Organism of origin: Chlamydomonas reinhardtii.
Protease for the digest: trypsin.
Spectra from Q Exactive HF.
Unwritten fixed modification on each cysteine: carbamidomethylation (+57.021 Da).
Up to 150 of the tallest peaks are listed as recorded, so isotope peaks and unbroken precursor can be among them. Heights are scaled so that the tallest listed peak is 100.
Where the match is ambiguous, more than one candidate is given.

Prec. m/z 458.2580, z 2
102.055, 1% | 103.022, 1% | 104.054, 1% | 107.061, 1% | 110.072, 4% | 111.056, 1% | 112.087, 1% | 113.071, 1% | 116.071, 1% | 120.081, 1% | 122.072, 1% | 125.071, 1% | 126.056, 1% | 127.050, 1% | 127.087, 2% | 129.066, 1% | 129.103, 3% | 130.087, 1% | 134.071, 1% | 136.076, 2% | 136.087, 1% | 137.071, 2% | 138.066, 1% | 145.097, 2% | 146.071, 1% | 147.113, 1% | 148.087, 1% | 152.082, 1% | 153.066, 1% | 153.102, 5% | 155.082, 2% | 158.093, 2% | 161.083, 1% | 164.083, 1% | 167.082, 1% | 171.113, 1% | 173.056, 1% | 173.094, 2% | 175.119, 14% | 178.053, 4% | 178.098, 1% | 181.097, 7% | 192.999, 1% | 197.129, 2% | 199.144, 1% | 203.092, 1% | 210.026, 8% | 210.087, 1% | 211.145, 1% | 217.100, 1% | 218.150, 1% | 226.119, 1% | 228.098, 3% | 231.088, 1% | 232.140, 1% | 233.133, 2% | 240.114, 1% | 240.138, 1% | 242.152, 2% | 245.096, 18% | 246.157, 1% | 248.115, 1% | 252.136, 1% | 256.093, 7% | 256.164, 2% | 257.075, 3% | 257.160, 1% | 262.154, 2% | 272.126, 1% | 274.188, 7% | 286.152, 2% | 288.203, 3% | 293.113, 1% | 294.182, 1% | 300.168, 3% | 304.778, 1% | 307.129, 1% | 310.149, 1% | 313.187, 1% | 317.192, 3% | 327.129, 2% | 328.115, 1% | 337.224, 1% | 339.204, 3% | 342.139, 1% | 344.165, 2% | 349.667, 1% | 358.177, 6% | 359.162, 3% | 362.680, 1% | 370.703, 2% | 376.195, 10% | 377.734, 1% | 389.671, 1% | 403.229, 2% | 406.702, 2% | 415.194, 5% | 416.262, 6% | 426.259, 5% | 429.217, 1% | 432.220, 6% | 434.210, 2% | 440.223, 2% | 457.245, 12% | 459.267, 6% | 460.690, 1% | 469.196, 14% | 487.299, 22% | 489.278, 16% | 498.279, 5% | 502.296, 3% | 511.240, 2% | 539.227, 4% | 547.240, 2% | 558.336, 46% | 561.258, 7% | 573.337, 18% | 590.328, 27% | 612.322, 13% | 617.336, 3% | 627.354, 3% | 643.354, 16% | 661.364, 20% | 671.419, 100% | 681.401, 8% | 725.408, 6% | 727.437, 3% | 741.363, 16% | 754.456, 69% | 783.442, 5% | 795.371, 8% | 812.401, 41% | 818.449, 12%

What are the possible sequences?
PM[Oxidation]LAAVAAR [firm]

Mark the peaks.
175.119 y1+; 246.157 y2+; 317.192 y3+; 416.262 y4+; 487.299 y5+; 558.336 y6+; 671.419 y7+; 818.449 y8+; 245.096 b2+; 358.177 b3+; 429.217 b4+; 158.093 y1-NH3+; 300.168 y3-NH3+; 754.456 y8-CH4SO+; 181.097 b2-CH4SO+; 294.182 b3-CH4SO+; 217.100 a2+; 426.259 p-CH4SO++; 242.152 int. AAV; 256.164 int. LAA; 313.187 int. AAVA; 104.054 Imm-M; 112.087 Imm-R-NH3

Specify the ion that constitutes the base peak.
For m/z 671.419, the assignment is y7+: the last 7 residues (LAAVAAR), charge 1+.

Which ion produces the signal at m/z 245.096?
The ion observed at m/z 245.096 is b2+. It represents the first 2 residues (PM), charge 1+.

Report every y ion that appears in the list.
y1, y2, y3, y4, y5, y6, y7 and y8.

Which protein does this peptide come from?
Betaine lipid synthase (BTA1, Q6DN05), residues 75 to 83.